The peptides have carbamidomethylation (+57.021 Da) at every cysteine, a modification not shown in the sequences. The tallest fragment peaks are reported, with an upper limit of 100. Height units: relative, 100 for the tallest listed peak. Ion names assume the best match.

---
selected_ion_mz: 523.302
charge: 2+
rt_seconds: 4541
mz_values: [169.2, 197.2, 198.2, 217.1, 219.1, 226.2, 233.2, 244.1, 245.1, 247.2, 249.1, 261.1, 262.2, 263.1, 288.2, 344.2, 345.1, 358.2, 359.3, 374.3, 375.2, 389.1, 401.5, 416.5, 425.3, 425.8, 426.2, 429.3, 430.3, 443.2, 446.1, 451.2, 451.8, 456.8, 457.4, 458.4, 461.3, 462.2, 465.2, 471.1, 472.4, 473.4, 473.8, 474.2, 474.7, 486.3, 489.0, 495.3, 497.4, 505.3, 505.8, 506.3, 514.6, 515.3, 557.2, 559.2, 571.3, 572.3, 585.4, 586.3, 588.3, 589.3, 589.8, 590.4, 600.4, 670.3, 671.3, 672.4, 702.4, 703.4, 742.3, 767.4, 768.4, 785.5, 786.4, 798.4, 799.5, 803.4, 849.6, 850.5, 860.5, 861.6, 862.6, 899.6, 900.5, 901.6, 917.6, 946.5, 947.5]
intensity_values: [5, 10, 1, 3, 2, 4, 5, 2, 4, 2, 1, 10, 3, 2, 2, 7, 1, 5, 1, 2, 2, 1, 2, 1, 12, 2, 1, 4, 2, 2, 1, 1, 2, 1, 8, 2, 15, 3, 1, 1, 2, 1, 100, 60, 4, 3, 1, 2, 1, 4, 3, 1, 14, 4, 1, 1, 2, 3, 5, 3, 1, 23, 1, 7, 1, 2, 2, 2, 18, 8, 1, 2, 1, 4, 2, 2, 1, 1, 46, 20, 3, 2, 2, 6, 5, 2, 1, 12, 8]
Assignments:
y8^2+: 473.8
y7: 849.6
y5: 589.3
y7 iso1: 850.5
y6: 702.4
y4: 461.3
parent-H2O^2+: 514.6
y7^2+: 425.3
y8: 946.5
b2: 197.2
y2: 261.1
y8 iso1: 947.5
y6 iso1: 703.4
b4: 457.4
b3: 344.2
b8: 899.6
a2: 169.2
b5: 585.4
a4: 429.3
b7: 785.5
y5-NH3: 572.3
y4 iso1: 462.2
b4 iso1: 458.4
y5-H2O: 571.3
y2-NH3: 244.1
b7 iso1: 786.4
Suggested sequence: VPFLQSINK - confident, 99%
Molecular formula: C49H80N12O13 | Share of listed intensity explained: 65% | Bonds covered: 7 of 8 | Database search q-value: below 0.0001 | Taxon: Prymnesium parvum | Observed mass: 1044.589 Da

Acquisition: In terms of species, the sample is from Prymnesium parvum. Sample conditions: strain: 12B1; material: lyophilized cell pellet; extract: tryptic peptides (urea/SDS lysate). Protease: trypsin. Run on Orbitrap Fusion, fragmented with CID. Fragments were measured at unit resolution, so match them within 0.5 m/z.